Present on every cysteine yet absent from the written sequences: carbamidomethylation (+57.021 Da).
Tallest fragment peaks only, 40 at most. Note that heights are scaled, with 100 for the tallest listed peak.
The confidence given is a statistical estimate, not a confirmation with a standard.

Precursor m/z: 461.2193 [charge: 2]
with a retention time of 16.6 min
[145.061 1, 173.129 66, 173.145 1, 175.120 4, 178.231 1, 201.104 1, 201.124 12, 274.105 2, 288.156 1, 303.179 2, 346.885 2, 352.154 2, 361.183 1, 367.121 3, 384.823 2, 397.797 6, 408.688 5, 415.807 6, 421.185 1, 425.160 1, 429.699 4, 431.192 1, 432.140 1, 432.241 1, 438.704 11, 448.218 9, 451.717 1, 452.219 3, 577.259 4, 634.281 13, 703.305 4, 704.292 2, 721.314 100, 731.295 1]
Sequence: SISGESGER (99%)
Chemical formula: C35H60N12O17
Calculated monoisotopic mass: 920.4199 Da
Mass error: +4.5 ppm
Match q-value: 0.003
Neutral mass: 920.424 Da
Residues whose order the peaks leave open: S1-I2, G7-E8
Annotated peaks: y1 +R at 175.120, y3 +GE at 361.183, y4 +S at 448.218, y5 +E at 577.259, y6 +G at 634.281, y7 +S at 721.314, b2 +SI at 201.124, b3 +S at 288.156, y4-NH3 at 431.192, y7-H2O at 703.305, y7-NH3 at 704.292, y7-H2O++ at 352.154, a2 at 173.129, p-H2O++ at 452.219, int SG at 145.061, int SGE at 274.105

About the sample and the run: Peptides were produced with trypsin as the protease. Instrument: Orbitrap Fusion Lumos (fragmentation by HCD).